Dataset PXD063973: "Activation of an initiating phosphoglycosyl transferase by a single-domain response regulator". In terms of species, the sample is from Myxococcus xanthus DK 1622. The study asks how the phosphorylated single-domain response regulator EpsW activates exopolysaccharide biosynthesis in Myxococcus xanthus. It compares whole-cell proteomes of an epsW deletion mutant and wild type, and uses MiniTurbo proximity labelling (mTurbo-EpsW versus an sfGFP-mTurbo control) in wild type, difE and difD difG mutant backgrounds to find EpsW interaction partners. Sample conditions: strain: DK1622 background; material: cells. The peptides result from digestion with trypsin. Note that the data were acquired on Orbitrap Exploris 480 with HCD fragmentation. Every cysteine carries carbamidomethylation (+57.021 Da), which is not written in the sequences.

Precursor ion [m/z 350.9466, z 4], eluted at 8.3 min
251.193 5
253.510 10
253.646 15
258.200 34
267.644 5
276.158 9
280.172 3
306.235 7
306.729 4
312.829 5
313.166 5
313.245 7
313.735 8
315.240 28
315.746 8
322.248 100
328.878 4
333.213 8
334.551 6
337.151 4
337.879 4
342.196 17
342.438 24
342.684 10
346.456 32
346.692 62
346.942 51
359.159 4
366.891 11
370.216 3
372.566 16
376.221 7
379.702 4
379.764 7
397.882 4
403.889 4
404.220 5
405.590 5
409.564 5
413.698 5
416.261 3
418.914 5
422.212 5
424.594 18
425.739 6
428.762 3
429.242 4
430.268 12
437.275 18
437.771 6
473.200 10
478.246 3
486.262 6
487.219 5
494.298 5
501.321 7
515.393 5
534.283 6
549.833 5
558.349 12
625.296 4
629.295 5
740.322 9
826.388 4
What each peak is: y3 +SVK (333.213), y4 +P (430.268), y7++ +YEK (425.739), b4++ (276.158), b6++ +YE (422.212), b7++ +K (486.262), b4-NH3 (534.283), b4-NH3++ (267.644), b6-NH3 (826.388), b6-NH3++ (413.698), p-NH3++++ (346.692), p-NH3++++ isotope (346.942)
Best match: KREHYEKPSVK
Reliability: probable
Mods: none; Chemical formula: C62H101N19O18; Bonds covered: 4 of 10; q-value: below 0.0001